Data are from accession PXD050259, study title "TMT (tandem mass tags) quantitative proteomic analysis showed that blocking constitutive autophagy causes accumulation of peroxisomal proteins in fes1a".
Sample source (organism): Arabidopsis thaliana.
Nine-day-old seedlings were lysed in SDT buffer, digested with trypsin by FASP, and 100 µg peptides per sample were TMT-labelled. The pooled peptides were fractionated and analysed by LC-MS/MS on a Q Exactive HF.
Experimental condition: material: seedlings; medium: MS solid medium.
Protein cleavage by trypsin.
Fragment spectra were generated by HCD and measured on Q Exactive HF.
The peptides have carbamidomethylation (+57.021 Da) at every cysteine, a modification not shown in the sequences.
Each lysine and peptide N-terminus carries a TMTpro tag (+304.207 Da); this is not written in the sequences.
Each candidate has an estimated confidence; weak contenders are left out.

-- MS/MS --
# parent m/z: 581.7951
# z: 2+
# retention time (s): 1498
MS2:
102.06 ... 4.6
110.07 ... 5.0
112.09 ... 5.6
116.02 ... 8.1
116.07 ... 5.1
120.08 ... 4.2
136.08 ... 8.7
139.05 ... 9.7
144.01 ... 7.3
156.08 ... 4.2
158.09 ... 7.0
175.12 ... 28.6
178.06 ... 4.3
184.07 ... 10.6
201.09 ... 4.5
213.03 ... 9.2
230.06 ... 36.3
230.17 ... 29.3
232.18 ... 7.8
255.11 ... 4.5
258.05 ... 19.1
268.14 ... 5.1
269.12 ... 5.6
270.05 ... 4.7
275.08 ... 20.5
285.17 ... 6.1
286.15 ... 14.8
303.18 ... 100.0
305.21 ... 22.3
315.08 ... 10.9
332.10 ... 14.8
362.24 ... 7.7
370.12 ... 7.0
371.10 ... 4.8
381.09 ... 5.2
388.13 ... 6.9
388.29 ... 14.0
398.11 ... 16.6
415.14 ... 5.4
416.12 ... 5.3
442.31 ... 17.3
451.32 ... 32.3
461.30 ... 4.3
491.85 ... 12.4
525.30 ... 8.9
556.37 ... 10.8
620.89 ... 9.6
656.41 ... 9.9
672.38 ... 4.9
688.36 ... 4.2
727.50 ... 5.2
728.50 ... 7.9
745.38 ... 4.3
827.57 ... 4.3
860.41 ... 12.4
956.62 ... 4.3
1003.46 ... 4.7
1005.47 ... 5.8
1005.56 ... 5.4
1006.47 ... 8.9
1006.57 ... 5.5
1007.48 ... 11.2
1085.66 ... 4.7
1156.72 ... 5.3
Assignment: GYYGDQR (confidence 99%)
Mods: only the fixed ones
Precursor error: +1.5 ppm
Matched intensity: 33%
Bond coverage: 6 of 6
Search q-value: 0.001
Neutral mass: 1161.576 Da
Annotation: 175.12 (y(1) +R), 303.18 (y(2) +Q), 362.24 (b(1) +G), 525.30 (b(2) +Y), 688.36 (b(3) +Y), 745.38 (b(4) +G), 860.41 (b(5) +D), 158.09 (y(1)-NH3), 285.17 (y(2)-H2O), 286.15 (y(2)-NH3), 112.09 (imm R-NH3), 136.08 (imm Y), 305.21 (intact tag)